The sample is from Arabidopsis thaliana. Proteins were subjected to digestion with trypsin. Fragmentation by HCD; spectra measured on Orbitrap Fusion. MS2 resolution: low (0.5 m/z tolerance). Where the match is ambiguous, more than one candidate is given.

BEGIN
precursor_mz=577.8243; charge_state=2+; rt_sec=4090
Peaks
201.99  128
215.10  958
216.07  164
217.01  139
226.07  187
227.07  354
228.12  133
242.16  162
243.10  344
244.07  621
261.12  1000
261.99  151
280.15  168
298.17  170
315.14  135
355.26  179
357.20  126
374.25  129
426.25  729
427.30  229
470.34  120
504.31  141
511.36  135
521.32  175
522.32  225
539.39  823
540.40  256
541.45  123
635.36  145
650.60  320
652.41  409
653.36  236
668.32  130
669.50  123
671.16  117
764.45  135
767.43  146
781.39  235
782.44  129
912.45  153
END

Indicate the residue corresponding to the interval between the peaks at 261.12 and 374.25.
The peaks are 113.13 apart, matching leucine or isoleucine (L/I) with residue mass 113.08.

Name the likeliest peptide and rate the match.
EIPSLQLINQ (prob. 99%)

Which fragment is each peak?
215.10 (a(2)), 243.10 (b(2)), 244.07 (y(2)-NH3), 261.12 (y(2)), 357.20 (y(3)-NH3), 374.25 (y(3)), 522.32 (b(5)-H2O), 668.32 (b(6)), 764.45 (b(7)-NH3), 781.39 (b(7)), 782.44 (b(7) isotope), 912.45 (y(8))

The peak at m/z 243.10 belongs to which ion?
The peak at m/z 243.10 is the ion b(2), which here means the first 2 residues (EI), charge 1+.